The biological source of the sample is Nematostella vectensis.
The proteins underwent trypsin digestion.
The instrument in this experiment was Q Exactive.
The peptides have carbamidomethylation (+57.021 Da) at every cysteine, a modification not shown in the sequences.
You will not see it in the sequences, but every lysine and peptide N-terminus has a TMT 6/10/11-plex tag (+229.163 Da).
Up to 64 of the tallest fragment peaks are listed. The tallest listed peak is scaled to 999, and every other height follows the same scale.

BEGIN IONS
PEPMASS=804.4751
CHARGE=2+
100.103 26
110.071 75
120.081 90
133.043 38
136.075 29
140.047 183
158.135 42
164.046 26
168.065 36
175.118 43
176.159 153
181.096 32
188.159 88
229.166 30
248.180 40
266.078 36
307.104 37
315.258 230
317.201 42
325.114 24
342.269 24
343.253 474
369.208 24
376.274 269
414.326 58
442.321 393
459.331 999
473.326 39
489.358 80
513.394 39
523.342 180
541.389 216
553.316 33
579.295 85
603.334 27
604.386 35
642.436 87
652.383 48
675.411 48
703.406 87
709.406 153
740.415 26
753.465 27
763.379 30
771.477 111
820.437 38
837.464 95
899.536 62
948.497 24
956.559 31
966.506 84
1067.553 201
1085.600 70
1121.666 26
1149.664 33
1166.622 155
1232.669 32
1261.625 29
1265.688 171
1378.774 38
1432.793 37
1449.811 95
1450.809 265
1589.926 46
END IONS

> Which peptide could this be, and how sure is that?
IVVTEQGEFK
Conf.: 99%
Could also be: none

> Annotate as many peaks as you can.
376.274,y1
523.342,y2
652.383,y3
709.406,y4
837.464,y5
966.506,y6
1067.553,y7
1166.622,y8
1265.688,y9
343.253,b1
442.321,b2
541.389,b3
642.436,b4
771.477,b5
899.536,b6
956.559,b7
1085.600,b8
1232.669,b9
820.437,y5-NH3
948.497,y6-H2O
753.465,b5-H2O
315.258,a1
414.326,a2
513.394,a3
120.081,immonium F

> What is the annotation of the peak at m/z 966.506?
m/z: 966.506 | Ion: y6 | Description: the last 6 residues (EQGEFK), charge 1+